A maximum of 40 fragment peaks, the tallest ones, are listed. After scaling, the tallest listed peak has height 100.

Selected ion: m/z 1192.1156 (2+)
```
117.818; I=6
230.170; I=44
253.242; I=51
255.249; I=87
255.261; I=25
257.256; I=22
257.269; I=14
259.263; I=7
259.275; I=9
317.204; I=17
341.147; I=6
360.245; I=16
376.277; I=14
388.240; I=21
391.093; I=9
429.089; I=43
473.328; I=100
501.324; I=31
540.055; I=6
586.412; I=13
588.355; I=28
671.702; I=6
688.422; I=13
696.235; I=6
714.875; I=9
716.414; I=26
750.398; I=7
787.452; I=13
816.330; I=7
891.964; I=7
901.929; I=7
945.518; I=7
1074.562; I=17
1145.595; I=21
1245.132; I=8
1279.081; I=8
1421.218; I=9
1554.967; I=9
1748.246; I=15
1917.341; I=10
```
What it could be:
#1 (+229.16)-SAISQATGEAVYC(+57.02)DDIPK(+229.16)	99%
Chemical formula: C97[13C]8H169N23[15N]2O35S
Calculated monoisotopic mass: 2382.2143 Da
Precursor error: +1.0 ppm
Neutral mass: 2382.217 Da
What each peak is: 376.277 = y1, 473.328 = y2, 586.412 = y3, 317.204 = b1, 388.240 = b2, 501.324 = b3, 588.355 = b4, 716.414 = b5, 787.452 = b6, 945.518 = b8, 1074.562 = b9, 1145.595 = b10, 360.245 = a2, 688.422 = a5, 391.093 = int(C(+57.02)DD), 230.170 = whole tag

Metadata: The sample material stems from Cyprinodon variegatus. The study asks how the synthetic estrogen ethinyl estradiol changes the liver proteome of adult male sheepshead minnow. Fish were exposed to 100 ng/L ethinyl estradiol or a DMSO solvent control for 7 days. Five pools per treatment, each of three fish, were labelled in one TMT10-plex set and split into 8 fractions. Sample conditions: run type: fraction series; material: liver; sex: male; TMT mix: 5 ethinyl estradiol 100 ng/L pools and 5 solvent control (DMSO) pools; time: 7 days exposure. The digesting enzyme was trypsin. Spectrometer: LTQ Orbitrap Elite.